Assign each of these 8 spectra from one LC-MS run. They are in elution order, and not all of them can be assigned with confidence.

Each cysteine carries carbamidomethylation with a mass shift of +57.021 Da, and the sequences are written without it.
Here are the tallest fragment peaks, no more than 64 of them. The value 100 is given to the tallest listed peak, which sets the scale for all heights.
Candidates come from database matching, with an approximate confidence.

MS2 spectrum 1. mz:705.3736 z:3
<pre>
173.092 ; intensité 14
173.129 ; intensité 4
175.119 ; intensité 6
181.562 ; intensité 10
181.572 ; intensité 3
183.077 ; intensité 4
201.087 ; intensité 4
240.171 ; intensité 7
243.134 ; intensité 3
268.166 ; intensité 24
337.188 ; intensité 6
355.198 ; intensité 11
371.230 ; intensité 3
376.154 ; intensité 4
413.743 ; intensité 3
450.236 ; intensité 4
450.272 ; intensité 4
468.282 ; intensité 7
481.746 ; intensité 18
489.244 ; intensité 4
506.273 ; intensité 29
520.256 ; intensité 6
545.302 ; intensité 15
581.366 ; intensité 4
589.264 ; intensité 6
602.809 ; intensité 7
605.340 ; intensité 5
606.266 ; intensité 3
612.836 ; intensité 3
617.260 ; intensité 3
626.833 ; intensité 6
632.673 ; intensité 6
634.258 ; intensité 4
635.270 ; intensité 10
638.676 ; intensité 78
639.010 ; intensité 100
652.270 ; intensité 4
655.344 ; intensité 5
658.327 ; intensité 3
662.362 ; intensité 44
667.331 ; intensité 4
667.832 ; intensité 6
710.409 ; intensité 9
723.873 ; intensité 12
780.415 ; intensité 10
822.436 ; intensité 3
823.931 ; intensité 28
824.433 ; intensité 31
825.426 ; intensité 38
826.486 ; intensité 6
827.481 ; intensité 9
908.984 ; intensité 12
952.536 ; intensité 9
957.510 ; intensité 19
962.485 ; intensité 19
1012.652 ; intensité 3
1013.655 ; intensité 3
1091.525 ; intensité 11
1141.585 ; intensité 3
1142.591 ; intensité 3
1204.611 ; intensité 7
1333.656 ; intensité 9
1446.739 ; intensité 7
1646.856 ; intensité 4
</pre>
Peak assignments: 175.119: y1 +R; 506.273: y4 +PFS; 605.340: y5 +V; 662.362: y6 +G; 825.426: y7 +Y; 962.485: y8 +H; 481.746: y8++; 1091.525: y9 +E; 1204.611: y10 +L; 602.809: y10++; 1333.656: y11 +E; 667.331: y11++; 1446.739: y12 +I; 723.873: y12++; 780.415: y13++ +I; 1646.856: y14 +S; 823.931: y14++; 908.984: y15++ +K[Acetyl]; 957.510: y16++ +P; 638.676: y16+++; 201.087: b2 +EA; 489.244: y4-NH3; 658.327: y11-H2O++; 183.077: b2-H2O; 450.236: b4-H2O; 173.092: a2; 240.171: int. PK[Acetyl]-CO; 243.134: int. IE; 268.166: int. PK[Acetyl]; 337.188: int. PK[Acetyl]S-H2O; 355.198: int. PK[Acetyl]S; 371.230: int. K[Acetyl]SI; 468.282: int. PK[Acetyl]SI; 581.366: int. PK[Acetyl]SII; 710.409: int. PK[Acetyl]SIIE; 639.010: y16+++ iso1; 667.832: y11++ iso1; 824.433: y14++ iso1
Peptide call: EAPK[Acetyl]SIIELEHYGVPFSR
Match confidence: secure
Modifications: acetylation on K4

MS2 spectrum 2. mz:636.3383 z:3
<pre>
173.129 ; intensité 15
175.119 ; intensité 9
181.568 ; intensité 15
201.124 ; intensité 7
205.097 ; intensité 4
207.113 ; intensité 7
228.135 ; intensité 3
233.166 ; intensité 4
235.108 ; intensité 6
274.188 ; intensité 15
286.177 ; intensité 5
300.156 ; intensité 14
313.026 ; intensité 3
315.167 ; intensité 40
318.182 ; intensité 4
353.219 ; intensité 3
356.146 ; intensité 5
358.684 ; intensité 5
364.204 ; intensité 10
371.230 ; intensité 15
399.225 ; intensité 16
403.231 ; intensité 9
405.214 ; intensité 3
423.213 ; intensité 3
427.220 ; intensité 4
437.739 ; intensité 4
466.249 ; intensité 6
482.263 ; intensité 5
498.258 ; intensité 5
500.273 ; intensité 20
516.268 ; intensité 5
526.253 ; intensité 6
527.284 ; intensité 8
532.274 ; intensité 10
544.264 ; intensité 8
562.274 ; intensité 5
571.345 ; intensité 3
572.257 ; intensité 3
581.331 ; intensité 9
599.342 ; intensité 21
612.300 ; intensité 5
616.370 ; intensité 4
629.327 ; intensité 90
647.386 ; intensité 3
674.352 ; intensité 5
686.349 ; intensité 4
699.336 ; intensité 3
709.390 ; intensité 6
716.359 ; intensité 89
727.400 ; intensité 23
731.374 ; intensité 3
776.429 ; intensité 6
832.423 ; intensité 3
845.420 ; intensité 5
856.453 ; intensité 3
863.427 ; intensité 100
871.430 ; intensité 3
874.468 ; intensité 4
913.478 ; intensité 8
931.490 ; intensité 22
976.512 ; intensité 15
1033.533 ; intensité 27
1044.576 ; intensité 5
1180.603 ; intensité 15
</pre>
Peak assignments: 175.119: y1 +R; 274.188: y2 +V; 403.231: y3 +E; 532.274: y4 +E; 629.327: y5 +P; 315.167: y5++; 716.359: y6 +S; 358.684: y6++; 863.427: y7 +F; 976.512: y8 +L; 1033.533: y9 +G; 1180.603: y10 +F; 201.124: b2 +TV; 371.230: b3 +K[Acetyl]; 500.273: b4 +E; 599.342: b5 +V; 727.400: b6 +Q; 364.204: b6++; 874.468: b7 +F; 437.739: b7++; 931.490: b8 +G; 466.249: b8++; 1044.576: b9 +L; 612.300: y5-NH3; 699.336: y6-NH3; 845.420: y7-H2O; 423.213: y7-H2O++; 353.219: b3-H2O; 482.263: b4-H2O; 581.331: b5-H2O; 709.390: b6-H2O; 856.453: b7-H2O; 913.478: b8-H2O; 173.129: a2; 571.345: a5; 205.097: int. FG; 207.113: int. FS-CO; 228.135: int. VQ; 235.108: int. FS; 300.156: int. K[Acetyl]E; 318.182: int. FGL; 356.146: int. PEE; 399.225: int. VK[Acetyl]E; 405.214: int. GLFS; 527.284: int. K[Acetyl]EVQ
Peptide call: TVK[Acetyl]EVQFGLFSPEEVR
Match confidence: probable
Modifications: acetylation on K3

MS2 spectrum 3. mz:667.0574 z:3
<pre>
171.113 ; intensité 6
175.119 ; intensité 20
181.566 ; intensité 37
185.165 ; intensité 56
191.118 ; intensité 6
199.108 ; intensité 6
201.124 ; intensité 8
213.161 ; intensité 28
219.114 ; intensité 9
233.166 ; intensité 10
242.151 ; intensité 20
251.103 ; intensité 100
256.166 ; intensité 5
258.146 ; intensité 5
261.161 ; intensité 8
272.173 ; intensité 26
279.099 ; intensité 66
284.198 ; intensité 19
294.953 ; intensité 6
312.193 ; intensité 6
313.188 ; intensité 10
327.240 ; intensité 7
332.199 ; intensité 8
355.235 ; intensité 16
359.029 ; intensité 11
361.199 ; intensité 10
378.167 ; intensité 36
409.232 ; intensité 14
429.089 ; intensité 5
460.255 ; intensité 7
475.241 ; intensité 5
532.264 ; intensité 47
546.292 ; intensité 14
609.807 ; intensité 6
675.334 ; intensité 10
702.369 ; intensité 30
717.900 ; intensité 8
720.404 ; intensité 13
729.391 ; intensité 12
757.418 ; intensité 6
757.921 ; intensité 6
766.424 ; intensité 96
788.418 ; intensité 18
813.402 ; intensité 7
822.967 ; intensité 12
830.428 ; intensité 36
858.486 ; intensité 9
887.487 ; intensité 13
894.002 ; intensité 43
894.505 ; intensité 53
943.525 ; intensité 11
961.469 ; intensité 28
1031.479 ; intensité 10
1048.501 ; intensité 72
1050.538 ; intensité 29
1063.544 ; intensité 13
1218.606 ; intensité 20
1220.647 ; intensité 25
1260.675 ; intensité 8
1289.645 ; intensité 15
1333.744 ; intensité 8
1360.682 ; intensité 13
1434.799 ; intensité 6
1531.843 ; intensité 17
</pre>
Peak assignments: 175.119: y1 +R; 272.173: y2 +P; 409.232: y3 +H; 546.292: y4 +H; 675.334: y5 +E; 788.418: y6 +L; 887.487: y7 +V; 1220.647: y9 +K[Acetyl]Y; 1333.744: y10 +I; 1434.799: y11 +T; 717.900: y11++; 1531.843: y12 +P; 766.424: y12++; 822.967: y13++ +L; 858.486: y14++ +A; 894.002: y15++ +A; 213.161: b2 +IV; 284.198: b3 +A; 355.235: b4 +A; 757.418: y12-H2O++; 185.165: a2; 327.240: a4; 242.151: int. VAA; 256.166: int. AAL; 312.193: int. LPT; 757.921: y12-H2O++ iso1; 894.505: y15++ iso1
Peptide call: IVAALPTIK[Acetyl]YVLEHHPR
Match confidence: secure
Modifications: acetylation on K9

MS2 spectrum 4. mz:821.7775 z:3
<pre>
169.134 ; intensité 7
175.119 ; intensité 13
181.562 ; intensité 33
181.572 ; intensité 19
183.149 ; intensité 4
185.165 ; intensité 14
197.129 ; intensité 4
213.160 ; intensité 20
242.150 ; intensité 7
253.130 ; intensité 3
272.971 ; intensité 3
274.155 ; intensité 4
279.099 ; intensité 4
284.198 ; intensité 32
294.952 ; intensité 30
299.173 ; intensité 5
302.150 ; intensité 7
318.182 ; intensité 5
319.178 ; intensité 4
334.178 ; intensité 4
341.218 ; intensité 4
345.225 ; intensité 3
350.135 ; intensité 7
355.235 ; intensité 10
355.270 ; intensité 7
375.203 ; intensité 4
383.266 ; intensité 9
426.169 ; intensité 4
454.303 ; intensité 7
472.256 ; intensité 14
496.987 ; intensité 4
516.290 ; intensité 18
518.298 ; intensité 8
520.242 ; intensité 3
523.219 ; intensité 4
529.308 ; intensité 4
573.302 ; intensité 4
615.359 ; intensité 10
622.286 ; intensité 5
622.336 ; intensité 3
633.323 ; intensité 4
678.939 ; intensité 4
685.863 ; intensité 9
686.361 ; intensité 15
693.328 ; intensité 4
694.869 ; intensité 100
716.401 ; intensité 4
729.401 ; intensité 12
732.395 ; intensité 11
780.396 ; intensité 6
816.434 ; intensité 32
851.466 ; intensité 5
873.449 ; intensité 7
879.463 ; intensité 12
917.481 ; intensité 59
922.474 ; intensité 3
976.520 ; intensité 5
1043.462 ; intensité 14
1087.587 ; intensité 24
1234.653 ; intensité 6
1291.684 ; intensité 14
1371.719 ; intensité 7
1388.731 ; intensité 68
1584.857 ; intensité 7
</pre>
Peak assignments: 175.119: y1 +R; 516.290: y4 +NNL; 615.359: y5 +V; 729.401: y6 +N; 816.434: y7 +S; 917.481: y8 +T; 1087.587: y9 +K[Acetyl]; 1234.653: y10 +F; 1291.684: y11 +G; 1388.731: y12 +P; 694.869: y12++; 1584.857: y14 +PV; 213.160: b2 +VL; 284.198: b3 +A; 383.266: b4 +V; 454.303: b5 +A; 732.395: b7 +YD; 879.463: b8 +F; 976.520: b9 +P; 685.863: y12-H2O++; 686.361: y12-NH3++; 185.165: a2; 355.270: a4; 851.466: a8; 169.134: int. PV-CO; 197.129: int. PV; 242.150: int. AVA; 279.099: int. YD; 302.150: int. PGF; 318.182: int. FK[Acetyl]; 334.178: int. VAY; 350.135: int. AYD; 355.235: int. LAVA; 375.203: int. GFK[Acetyl]; 426.169: int. YDF; 472.256: int. PGFK[Acetyl]; 523.219: int. YDFP; 573.302: int. PGFK[Acetyl]T
Peptide call: VLAVAYDFPVPGFK[Acetyl]TSNVNNLR
Match confidence: secure
Modifications: acetylation on K14

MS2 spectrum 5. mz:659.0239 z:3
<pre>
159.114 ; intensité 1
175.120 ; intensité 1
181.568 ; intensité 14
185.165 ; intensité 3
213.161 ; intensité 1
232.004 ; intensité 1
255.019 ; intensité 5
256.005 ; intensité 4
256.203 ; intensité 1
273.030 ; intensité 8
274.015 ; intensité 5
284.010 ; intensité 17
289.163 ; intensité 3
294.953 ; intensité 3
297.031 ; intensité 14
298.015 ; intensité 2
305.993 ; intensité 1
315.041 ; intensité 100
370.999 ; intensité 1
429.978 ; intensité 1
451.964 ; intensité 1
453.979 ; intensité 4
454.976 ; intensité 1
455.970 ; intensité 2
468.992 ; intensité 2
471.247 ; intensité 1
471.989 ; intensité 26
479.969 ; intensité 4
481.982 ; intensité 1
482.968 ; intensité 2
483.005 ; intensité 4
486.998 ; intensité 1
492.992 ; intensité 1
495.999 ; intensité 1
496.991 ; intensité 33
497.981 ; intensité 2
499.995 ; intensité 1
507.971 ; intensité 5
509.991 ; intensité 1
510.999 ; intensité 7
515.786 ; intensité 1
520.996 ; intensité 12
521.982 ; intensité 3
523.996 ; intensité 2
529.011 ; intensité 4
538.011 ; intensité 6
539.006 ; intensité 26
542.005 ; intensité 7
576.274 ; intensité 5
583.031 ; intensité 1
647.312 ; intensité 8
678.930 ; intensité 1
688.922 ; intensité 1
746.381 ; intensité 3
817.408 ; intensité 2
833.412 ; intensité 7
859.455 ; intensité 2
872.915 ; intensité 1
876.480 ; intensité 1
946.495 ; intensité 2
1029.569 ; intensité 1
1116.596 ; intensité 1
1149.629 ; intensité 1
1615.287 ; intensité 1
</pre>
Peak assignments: 175.120: y1 +R; 289.163: y2 +N; 576.274: y5 +TAD; 647.312: y6 +A; 746.381: y7 +V; 833.412: y8 +S; 946.495: y9 +L; 1116.596: y10 +K[Acetyl]; 213.161: b2 +VL; 471.247: b4 +EE; 859.455: b7 +LFQ; 1029.569: b8 +K[Acetyl]; 185.165: a2
Peptide call: VLEELFQK[Acetyl]LSVATADNR
Match confidence: probable
Modifications: acetylation on K8

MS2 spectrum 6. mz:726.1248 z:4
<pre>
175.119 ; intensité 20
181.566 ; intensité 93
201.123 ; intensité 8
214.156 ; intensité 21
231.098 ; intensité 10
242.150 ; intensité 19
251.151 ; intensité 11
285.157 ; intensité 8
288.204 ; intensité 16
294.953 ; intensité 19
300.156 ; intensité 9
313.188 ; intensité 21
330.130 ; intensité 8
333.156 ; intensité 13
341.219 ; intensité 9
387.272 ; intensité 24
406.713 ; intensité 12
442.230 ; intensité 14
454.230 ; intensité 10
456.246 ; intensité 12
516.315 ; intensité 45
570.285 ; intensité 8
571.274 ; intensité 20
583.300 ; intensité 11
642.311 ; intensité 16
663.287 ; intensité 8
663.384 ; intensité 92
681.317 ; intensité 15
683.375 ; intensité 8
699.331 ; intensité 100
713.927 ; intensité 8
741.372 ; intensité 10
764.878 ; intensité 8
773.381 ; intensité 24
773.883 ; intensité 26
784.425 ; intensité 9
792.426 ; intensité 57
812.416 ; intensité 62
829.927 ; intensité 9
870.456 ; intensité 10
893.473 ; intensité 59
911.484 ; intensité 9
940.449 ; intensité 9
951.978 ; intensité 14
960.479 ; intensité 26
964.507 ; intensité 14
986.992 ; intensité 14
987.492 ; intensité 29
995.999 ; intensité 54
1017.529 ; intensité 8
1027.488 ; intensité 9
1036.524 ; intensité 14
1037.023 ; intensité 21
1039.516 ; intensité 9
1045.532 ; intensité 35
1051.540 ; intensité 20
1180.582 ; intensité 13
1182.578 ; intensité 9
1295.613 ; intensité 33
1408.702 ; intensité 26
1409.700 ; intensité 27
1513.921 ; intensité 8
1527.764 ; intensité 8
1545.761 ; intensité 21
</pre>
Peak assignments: 175.119: y1 +R; 288.204: y2 +L; 387.272: y3 +V; 516.315: y4 +E; 663.384: y5 +F; 792.426: y6 +E; 893.473: y7 +T; 964.507: y8 +A; 1051.540: y9 +S; 1180.582: y10 +E; 1295.613: y11 +D; 1408.702: y12 +L; 1545.761: y13 +H; 773.381: y13++; 829.927: y14++ +I; 960.479: y16++ +NF; 995.999: y17++ +A; 1045.532: y18++ +V; 242.150: b2 +K[Acetyl]A; 313.188: b3 +A; 442.230: b4 +E; 571.274: b5 +E; 642.311: b6 +A; 699.331: b7 +G; 812.416: b8 +I; 406.713: b8++; 911.484: b9 +V; 456.246: b9++; 986.992: y17-H2O++; 987.492: y17-NH3++; 1036.524: y18-H2O++; 1037.023: y18-NH3++; 681.317: b7-H2O; 214.156: a2; 784.425: a8; 231.098: int. TE; 251.151: int. IH; 285.157: int. VAN; 330.130: int. AEE; 333.156: int. ANF; 341.219: int. AGIV; 773.883: y13++ iso1; 1409.700: y12 iso1
Peptide call: K[Acetyl]AAEEAGIVANFIHLDESATEFEVLR
Match confidence: favoured
Other candidates: [Acetyl]-KAAEEAGIVANFIHLDESATEFEVLR [outside chance]

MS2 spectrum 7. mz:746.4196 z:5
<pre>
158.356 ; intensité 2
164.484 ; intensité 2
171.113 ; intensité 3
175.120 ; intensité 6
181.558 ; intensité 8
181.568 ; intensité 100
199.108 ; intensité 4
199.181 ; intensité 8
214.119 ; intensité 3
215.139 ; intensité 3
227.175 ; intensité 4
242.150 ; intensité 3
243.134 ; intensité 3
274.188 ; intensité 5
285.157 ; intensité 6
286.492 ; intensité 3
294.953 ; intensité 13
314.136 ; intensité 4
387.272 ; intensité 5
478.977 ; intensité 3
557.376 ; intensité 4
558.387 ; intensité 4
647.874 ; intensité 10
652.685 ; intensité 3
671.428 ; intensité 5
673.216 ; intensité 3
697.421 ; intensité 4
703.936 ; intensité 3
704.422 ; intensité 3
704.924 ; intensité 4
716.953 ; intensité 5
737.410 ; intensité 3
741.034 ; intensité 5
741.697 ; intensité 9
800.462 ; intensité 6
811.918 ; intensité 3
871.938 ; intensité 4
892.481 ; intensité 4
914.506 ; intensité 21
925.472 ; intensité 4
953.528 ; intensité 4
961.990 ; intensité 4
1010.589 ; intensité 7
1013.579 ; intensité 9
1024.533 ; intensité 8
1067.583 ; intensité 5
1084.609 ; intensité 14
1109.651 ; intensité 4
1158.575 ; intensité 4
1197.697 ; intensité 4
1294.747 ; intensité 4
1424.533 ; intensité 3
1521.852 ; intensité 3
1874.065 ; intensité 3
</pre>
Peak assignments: 175.120: y1 +R; 274.188: y2 +V; 387.272: y3 +I; 557.376: y4 +K[Acetyl]; 671.428: y5 +N; 800.462: y6 +E; 914.506: y7 +N; 1013.579: y8 +V; 1084.609: y9 +A; 1197.697: y10 +I; 704.422: y12++ +PL; 227.175: b2 +IL; 697.421: b7; 1010.589: b10 +LEA; 1109.651: b11 +V; 1294.747: b13 +NA; 1067.583: y9-NH3; 199.181: a2; 285.157: int. AVN; 314.136: int. TPD; 704.924: y12++ iso1
Peptide call: ILATLQGLEAVNAVLESTPDTPSPLIAVNENK[Acetyl]IVR
Match confidence: probable
Modifications: acetylation on K32

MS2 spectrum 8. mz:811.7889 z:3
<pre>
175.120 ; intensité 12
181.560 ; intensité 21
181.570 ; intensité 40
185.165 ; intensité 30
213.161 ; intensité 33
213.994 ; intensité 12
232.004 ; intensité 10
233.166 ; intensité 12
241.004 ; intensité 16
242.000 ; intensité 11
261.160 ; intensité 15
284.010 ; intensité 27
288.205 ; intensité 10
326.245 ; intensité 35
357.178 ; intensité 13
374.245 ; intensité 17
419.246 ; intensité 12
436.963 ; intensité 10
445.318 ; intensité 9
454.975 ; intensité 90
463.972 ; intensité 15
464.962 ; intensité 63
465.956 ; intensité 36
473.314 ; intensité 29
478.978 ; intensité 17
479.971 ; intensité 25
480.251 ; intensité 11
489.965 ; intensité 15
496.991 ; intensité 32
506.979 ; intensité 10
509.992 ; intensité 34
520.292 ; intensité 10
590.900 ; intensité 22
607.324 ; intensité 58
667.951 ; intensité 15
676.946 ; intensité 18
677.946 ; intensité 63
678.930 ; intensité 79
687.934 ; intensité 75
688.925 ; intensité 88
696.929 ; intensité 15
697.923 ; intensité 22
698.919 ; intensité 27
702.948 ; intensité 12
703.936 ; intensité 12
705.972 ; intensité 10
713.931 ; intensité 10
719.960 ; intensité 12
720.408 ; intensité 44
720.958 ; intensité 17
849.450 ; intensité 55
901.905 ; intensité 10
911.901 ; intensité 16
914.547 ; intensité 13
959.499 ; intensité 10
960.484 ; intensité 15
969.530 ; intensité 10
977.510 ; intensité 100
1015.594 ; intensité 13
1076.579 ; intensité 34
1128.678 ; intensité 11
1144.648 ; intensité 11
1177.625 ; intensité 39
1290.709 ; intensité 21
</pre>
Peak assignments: 175.120: y1 +R; 288.205: y2 +I; 419.246: y3 +M; 520.292: y4 +T; 607.324: y5 +S; 720.408: y6 +I; 849.450: y7 +E; 977.510: y8 +Q; 1076.579: y9 +V; 1177.625: y10 +T; 1290.709: y11 +L; 213.161: b2 +VI; 326.245: b3 +L; 473.314: b4 +F; 1015.594: b10; 959.499: y8-H2O; 960.484: y8-NH3; 480.251: y8-H2O++; 185.165: a2; 445.318: a4; 357.178: int. VQE; 374.245: int. ILF
Peptide call: VILFIGDGSLQLTVQEISTMIR
Match confidence: secure
Modifications: none

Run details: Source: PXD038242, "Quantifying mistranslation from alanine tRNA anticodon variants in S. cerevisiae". Sample from Saccharomyces cerevisiae. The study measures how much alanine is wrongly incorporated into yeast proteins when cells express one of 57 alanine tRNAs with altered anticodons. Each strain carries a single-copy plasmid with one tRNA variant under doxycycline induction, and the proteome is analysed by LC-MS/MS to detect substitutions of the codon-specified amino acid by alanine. The sample: material: cells; medium: medium lacking leucine and uracil. Digestion enzyme: trypsin. Measured on Orbitrap Eclipse (HCD).